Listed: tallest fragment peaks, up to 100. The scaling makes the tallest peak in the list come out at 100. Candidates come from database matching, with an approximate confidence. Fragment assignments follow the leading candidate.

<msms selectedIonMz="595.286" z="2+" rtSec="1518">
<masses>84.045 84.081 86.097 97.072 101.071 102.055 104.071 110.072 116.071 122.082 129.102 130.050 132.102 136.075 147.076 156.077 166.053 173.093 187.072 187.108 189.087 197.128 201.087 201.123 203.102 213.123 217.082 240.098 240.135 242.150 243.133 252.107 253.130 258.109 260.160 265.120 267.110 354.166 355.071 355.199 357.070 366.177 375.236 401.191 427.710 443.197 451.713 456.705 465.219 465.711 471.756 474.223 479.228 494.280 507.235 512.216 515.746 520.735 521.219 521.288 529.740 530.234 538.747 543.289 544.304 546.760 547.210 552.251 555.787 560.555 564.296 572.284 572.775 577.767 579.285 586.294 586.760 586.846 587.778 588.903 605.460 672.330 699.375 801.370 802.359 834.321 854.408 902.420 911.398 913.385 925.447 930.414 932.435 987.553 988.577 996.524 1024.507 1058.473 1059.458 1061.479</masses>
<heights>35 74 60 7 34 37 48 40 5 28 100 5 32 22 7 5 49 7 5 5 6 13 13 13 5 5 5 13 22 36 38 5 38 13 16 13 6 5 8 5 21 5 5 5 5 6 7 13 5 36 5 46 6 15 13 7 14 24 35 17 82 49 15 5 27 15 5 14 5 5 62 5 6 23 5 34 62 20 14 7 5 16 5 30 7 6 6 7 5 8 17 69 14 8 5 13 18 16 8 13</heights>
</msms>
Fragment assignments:
y1: 132.102
y2: 260.160
y7: 932.435
y8: 1061.479
b4: 543.289
b5: 672.330
b6: 801.370
b6++: 401.191
b7: 930.414
b7++: 465.711
b8: 1058.473
b8++: 529.740
y2-H2O: 242.150
y2-NH3: 243.133
b2-H2O: 240.135
b7-NH3: 913.385
b7-H2O++: 456.705
b8-H2O++: 520.735
a7: 902.420
imm E-H2O: 84.045
imm K-NH3: 84.081
imm L/I: 86.097
imm Q: 101.071
imm E: 102.055
Proposed peptide: KEREEEEQL (confidence 0.99)
Monoisotopic mass: 1188.5622 Da
Bonds covered: 7 of 8
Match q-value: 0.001
Taxon: Homo sapiens

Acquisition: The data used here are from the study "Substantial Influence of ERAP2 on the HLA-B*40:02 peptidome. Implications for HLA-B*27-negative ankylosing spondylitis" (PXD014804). Sample source (organism): Homo sapiens. Keep in mind that nobody digested this sample with a protease before measuring it. Note that the data were acquired on Q Exactive with HCD fragmentation.